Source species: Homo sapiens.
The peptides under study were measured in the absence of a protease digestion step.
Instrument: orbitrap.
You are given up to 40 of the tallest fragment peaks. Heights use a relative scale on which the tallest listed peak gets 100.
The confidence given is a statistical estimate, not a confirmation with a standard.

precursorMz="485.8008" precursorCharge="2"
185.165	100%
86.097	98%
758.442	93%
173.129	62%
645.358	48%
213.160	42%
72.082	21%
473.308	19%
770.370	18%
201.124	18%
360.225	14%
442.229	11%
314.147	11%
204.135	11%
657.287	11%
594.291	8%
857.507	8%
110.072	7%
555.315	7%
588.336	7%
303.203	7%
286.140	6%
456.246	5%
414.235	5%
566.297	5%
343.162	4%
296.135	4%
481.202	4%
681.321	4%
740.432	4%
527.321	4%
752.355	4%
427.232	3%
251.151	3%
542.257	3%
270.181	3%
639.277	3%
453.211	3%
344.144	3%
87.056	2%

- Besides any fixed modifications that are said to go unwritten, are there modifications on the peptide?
  No reportable modification.

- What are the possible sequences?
  1. LVIGDLGVGK (99%)

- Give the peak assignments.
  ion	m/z
imm(V)	72.082
imm(L/I)	86.097
a2	185.165
y2	204.135
b2	213.160
int(VIG)	270.181
int(IGD)	286.140
y3	303.203
int(GDLG)	343.162
y4	360.225
y5	473.308
y6	588.336
y7	645.358
y8-H2O	740.432
y8	758.442
y9	857.507

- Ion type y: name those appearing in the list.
  y2, y3, y4, y5, y6, y7, y8 and y9.

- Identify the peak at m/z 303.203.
  The ion observed at m/z 303.203 is y3. It represents the last 3 residues (VGK), charge 1+.